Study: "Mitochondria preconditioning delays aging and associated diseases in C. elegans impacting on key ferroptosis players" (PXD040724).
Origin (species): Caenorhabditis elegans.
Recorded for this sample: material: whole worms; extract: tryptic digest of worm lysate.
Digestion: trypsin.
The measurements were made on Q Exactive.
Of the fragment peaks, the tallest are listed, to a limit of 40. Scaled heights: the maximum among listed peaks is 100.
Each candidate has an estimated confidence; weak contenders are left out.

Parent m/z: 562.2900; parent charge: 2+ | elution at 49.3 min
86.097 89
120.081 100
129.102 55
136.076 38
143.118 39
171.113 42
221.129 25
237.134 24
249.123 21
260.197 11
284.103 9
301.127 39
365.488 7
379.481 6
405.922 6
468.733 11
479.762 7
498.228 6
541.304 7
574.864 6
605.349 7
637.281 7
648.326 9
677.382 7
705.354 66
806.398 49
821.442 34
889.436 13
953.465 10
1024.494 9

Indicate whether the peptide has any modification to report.
None.

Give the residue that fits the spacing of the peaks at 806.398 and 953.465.
Difference 147.067, in line with phenylalanine (F) (residue mass 147.068).

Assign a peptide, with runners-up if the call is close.
VAFTGSTEVGR (secure)

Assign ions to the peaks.
120.081 = imm(F); 143.118 = a2; 171.113 = b2; 221.129 = internal FT-CO; 249.123 = internal FT; 468.733 = y9-NH3^2+; 648.326 = y6; 705.354 = y7; 806.398 = y8; 953.465 = y9; 1024.494 = y10

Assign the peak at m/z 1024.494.
The signal at m/z 1024.494 is annotated y10: the last 10 residues (AFTGSTEVGR), charge 1+.

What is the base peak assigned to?
The peak at m/z 120.081 is the ion imm(F), which here means the immonium ion of phenylalanine.

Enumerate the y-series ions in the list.
y6, y7, y8, y9 and y10.